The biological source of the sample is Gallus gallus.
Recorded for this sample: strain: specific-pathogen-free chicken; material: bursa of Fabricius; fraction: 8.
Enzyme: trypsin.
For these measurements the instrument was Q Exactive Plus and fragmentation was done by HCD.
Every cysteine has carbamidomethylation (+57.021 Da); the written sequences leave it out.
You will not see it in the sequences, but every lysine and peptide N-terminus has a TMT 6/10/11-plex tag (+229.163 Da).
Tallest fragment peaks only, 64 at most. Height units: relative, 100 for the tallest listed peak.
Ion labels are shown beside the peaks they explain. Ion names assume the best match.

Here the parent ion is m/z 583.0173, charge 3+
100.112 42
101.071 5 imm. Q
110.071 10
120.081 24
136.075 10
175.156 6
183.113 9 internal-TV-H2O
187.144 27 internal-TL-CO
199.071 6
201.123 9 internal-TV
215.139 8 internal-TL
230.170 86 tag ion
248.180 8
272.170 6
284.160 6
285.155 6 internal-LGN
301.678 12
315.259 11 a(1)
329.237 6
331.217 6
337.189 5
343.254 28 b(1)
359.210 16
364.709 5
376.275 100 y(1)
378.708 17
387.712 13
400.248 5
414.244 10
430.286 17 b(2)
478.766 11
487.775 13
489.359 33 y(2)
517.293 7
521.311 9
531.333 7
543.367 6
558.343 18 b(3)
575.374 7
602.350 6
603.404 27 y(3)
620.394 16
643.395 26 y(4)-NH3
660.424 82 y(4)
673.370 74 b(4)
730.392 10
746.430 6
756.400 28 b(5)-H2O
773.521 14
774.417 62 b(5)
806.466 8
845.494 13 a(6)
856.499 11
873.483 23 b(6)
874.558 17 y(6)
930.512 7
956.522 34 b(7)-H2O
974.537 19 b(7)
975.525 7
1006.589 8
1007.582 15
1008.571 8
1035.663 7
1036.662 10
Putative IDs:
1. LSQDTVTLGNLK (very high, 99%)
Mods: only the fixed ones; Elemental formula: C71[13C]8H137N17[15N]2O24; Calculated monoisotopic mass: 1746.0293 Da; Cleavages seen: 11 of 11; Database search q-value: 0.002; Observed mass: 1746.030 Da; Termini: one end was not made by the enzyme